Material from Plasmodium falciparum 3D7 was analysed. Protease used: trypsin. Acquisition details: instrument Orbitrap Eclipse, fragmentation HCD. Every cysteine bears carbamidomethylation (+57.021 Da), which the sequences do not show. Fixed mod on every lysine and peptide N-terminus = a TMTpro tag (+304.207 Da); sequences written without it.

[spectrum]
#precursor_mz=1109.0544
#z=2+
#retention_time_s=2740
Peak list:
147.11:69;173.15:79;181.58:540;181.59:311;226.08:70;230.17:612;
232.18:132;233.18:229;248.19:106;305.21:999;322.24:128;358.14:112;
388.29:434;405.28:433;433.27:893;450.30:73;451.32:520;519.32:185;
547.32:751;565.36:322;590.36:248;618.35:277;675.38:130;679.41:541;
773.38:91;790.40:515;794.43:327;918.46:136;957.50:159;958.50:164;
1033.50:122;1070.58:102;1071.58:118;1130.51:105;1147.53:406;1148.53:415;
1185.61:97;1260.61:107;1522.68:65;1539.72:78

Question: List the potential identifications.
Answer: QNAGDQNDLYDNNK (99%)

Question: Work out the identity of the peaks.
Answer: 305.21 is cleaved tag, 358.14 is internal DQN, 405.28 is a1, 433.27 is b1, 451.32 is y1, 519.32 is a2, 547.32 is b2, 565.36 is y2, 590.36 is a3, 618.35 is b3, 675.38 is b4, 679.41 is y3, 773.38 is b5-NH3, 790.40 is b5, 794.43 is y4, 918.46 is b6, 957.50 is y5, 958.50 is y5 13C, 1070.58 is y6, 1071.58 is y6 13C, 1130.51 is b8-NH3, 1147.53 is b8, 1148.53 is b8 13C, 1185.61 is y7, 1260.61 is b9

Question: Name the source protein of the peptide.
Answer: Protein kinase domain-containing protein (PF3D7_1321100, C0H5C8), residues 1138 to 1151.

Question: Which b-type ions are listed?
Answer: b1, b2, b3, b4, b5, b6, b8 and b9.

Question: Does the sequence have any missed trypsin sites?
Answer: Missed sites: 0.